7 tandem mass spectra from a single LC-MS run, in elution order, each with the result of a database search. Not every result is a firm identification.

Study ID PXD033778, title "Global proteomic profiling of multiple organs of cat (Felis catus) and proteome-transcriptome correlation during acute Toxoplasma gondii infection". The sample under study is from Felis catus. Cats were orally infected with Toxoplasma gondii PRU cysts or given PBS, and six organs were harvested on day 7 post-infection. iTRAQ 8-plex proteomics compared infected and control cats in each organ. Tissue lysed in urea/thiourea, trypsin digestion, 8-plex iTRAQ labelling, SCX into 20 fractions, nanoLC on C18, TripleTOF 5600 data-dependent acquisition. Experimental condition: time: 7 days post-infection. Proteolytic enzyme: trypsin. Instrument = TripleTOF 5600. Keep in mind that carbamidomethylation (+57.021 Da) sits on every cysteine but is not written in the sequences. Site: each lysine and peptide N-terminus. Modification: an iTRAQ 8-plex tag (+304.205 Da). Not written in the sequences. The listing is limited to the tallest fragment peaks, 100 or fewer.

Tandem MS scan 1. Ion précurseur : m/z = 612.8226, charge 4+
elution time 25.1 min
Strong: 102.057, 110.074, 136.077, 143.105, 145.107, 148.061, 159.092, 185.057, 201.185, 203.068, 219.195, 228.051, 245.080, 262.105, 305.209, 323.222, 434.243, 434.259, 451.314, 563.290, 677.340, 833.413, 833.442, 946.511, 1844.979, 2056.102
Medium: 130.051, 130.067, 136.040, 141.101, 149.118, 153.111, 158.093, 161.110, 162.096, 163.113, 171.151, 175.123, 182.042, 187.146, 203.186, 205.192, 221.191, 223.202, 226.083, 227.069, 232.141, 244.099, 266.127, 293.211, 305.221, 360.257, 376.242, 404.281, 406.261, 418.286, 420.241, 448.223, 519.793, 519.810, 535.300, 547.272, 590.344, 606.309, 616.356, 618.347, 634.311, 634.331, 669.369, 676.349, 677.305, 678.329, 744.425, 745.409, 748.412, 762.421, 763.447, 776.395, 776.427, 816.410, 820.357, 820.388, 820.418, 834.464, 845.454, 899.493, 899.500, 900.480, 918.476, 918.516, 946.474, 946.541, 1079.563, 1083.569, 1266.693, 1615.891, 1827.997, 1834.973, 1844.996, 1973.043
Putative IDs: {"DGEKVEAYQWSVSEGR": "moderate"}
Identified fragments: 232.141 -> y(2), 448.223 -> y(4), 634.311 -> y(6), 820.388 -> y(7), 420.241 -> b(1), 606.309 -> b(3), 519.810 -> b(4)++, 1266.693 -> b(6), 669.369 -> b(7)++, 158.093 -> y(1)-NH3, 102.057 -> imm E, 136.077 -> imm Y, 159.092 -> imm W

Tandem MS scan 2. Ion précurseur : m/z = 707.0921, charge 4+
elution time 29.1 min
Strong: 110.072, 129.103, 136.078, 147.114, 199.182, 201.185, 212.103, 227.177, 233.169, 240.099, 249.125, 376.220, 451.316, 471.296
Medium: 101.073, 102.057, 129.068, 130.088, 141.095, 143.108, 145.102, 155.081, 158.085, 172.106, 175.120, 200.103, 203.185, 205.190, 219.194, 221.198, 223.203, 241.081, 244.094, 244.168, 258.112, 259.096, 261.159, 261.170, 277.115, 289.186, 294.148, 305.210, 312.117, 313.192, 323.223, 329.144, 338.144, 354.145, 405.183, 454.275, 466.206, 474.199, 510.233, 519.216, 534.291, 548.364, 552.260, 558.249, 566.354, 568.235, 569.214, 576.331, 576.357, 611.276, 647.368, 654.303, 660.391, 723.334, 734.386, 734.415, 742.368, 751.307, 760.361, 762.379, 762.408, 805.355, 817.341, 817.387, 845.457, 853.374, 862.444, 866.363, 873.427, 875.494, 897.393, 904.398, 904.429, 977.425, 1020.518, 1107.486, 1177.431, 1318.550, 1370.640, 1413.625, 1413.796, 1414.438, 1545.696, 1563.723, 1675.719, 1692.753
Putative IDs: none found

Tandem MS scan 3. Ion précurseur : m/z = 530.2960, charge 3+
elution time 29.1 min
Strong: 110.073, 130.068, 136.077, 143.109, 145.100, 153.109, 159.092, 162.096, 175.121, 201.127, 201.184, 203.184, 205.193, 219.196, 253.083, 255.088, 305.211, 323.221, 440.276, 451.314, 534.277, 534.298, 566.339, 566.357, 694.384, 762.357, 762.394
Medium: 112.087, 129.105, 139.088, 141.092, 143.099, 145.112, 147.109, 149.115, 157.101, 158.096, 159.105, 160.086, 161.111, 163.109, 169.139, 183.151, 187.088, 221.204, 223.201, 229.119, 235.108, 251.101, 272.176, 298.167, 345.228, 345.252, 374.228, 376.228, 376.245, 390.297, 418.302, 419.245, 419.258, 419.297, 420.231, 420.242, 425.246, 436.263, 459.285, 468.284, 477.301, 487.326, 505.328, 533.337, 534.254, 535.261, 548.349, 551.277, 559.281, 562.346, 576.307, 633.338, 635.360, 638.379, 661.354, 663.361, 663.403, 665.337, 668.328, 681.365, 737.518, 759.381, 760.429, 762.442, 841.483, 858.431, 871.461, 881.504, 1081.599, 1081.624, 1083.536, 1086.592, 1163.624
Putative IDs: none found

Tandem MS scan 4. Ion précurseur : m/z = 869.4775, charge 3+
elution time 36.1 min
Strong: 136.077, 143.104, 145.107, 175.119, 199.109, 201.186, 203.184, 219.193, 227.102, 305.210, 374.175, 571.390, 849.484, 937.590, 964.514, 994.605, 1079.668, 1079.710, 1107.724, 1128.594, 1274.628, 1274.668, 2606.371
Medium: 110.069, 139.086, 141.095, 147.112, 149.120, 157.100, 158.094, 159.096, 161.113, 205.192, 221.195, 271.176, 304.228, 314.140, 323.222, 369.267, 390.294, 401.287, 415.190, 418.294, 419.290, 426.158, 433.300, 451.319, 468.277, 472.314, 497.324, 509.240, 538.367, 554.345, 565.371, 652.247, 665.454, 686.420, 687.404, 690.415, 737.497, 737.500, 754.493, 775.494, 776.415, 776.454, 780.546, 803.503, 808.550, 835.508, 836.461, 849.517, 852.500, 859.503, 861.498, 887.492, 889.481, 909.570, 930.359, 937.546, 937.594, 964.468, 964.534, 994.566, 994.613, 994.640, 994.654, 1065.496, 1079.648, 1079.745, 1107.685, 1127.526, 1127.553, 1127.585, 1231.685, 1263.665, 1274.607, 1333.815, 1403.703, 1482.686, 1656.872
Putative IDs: unidentified

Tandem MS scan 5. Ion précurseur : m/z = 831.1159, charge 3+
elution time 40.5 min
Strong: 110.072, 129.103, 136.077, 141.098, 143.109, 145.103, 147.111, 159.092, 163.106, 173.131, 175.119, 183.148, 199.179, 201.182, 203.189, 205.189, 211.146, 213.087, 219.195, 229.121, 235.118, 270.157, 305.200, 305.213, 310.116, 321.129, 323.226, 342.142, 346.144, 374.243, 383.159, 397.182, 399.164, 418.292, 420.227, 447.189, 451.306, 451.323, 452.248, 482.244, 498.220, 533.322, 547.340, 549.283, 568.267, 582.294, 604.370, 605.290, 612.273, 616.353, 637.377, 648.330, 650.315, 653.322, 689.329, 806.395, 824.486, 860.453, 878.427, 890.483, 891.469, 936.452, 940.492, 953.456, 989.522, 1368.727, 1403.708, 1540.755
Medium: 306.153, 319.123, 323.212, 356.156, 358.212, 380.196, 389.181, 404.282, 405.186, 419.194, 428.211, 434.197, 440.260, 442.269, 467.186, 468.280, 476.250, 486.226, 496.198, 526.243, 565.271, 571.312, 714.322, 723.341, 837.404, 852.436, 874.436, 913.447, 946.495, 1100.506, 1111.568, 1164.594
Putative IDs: no confident match

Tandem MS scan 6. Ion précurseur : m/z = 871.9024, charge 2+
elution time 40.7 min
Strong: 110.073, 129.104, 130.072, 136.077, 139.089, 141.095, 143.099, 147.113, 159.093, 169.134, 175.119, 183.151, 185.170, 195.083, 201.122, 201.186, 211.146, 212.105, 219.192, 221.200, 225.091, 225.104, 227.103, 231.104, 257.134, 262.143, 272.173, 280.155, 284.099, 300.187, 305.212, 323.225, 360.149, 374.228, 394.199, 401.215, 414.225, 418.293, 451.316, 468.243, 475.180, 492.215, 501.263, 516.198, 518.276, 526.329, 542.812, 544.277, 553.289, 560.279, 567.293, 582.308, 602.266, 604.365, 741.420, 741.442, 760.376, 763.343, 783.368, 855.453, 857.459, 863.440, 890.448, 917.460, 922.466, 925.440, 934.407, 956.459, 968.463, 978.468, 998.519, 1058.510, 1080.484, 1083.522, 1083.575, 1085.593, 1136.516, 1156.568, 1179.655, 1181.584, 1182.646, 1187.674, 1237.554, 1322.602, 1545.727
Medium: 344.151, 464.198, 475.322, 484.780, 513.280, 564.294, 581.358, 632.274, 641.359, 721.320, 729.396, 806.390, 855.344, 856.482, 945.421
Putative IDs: none found

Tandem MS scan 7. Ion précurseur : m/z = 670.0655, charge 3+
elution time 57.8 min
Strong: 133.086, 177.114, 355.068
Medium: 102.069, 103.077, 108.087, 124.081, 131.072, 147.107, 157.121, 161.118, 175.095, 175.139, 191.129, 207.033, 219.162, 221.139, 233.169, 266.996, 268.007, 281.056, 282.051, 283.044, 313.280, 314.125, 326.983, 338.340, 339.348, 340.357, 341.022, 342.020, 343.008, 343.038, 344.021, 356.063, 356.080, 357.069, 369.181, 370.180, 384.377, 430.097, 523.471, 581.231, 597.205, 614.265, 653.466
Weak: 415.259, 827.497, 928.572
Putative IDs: unassigned